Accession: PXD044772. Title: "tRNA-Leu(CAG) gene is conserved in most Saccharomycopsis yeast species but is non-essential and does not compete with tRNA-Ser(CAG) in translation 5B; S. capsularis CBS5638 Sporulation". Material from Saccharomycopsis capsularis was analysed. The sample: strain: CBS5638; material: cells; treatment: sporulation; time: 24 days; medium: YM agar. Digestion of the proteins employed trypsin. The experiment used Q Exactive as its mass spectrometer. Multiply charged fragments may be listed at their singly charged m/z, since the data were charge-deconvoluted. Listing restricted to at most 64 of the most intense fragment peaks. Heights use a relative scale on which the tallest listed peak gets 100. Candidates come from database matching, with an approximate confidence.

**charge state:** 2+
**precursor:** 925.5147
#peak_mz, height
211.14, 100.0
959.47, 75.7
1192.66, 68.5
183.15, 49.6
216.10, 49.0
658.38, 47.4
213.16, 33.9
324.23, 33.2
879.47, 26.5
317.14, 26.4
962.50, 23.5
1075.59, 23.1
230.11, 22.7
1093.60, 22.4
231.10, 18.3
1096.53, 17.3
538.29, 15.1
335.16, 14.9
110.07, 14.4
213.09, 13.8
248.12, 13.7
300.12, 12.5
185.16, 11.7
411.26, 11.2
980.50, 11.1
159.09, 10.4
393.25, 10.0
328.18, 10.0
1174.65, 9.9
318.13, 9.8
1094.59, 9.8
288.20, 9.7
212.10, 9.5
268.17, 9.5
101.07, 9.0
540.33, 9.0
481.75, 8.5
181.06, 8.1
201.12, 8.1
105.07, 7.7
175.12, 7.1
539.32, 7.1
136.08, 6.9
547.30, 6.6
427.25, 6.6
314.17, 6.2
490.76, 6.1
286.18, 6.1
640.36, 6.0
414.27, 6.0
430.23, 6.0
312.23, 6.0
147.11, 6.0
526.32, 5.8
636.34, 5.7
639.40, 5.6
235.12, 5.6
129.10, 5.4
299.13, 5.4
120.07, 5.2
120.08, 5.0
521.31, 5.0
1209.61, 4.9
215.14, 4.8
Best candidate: VSVVGGHSGVTIVPLISQT
Probability correct: 90%
Modified residues: none | Chemical formula: C82H140N22O26 | Calculated mass: 1849.0309 Da | Mass error: -8.7 ppm | Protein match: Malate dehydrogenase (DASC09_047050, A0AAV5QS28) | Residues: 188-206 | Neutral mass: 1849.015 Da | Termini: one end was not made by the enzyme | Order not shown by the fragments: V1-V3, V4-H7, S8-V10, P14-I16
Ions assigned: 120.07 = y1, 248.12 = y2, 335.16 = y3, 658.38 = y6, 286.18 = b3, 636.34 = b7, 879.47 = b10, 980.50 = b11, 490.76 = b11^2, 1093.60 = b12, 547.30 = b12^2, 1192.66 = b13, 230.11 = y2-H2O, 231.10 = y2-NH3, 317.14 = y3-H2O, 318.13 = y3-NH3, 430.23 = y4-H2O, 640.36 = y6-H2O, 268.17 = b3-H2O, 962.50 = b11-H2O, 481.75 = b11-H2O^2, 1075.59 = b12-H2O, 538.29 = b12-H2O^2, 1174.65 = b13-H2O, 183.15 = internal PL-CO, 185.16 = internal IV-CO, 201.12 = internal VT, 211.14 = internal PL, 213.16 = internal IV, 215.14 = internal TI, 216.10 = internal SQ, 324.23 = internal PLI, 411.26 = internal TIVP, 539.32 = internal PLISQ, 101.07 = Imm-Q, 110.07 = Imm-H